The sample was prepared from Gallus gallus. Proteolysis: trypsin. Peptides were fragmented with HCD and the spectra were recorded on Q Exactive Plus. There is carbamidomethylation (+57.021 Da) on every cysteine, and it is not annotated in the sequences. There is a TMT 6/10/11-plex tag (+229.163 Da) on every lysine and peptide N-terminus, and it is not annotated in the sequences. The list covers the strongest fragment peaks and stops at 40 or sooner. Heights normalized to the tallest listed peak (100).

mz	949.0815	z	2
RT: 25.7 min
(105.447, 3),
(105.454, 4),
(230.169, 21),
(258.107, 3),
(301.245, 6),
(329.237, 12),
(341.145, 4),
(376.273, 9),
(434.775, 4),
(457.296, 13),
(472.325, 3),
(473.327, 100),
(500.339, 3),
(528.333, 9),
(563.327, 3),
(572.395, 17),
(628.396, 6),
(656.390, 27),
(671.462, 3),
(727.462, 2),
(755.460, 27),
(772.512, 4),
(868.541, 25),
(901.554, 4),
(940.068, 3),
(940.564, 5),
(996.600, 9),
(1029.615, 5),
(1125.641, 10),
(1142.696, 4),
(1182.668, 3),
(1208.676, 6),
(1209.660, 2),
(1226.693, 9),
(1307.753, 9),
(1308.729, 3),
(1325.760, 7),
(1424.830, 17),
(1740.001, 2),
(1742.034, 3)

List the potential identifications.
VQAQVIQETVVPK
Chance of being right: 0.99
Alternatives: none found

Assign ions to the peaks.
230.169 (tag ion) | 258.107 (internal QE) | 301.245 (a1+) | 329.237 (b1+) | 376.273 (y1+) | 457.296 (b2+) | 473.327 (y2+) | 500.339 (a3+) | 528.333 (b3+) | 572.395 (y3+) | 628.396 (a4+) | 656.390 (b4+) | 671.462 (y4+) | 727.462 (a5+) | 755.460 (b5+) | 772.512 (y5+) | 868.541 (b6+) | 901.554 (y6+) | 940.068 (prec-H2O++) | 940.564 (prec-NH3++) | 996.600 (b7+) | 1029.615 (y7+) | 1125.641 (b8+) | 1142.696 (y8+) | 1208.676 (b9-H2O+) | 1209.660 (b9-NH3+) | 1226.693 (b9+) | 1307.753 (b10-H2O+) | 1308.729 (b10-NH3+) | 1325.760 (b10+) | 1424.830 (b11+)

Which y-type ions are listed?
y1, y2, y3, y4, y5, y6, y7 and y8.

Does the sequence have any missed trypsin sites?
There are none.

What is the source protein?
Splicing factor 3A subunit 1 (RCJMB04_2o2, Q5ZM84), residues 129 to 141 (other genes whose proteins hold it: 1).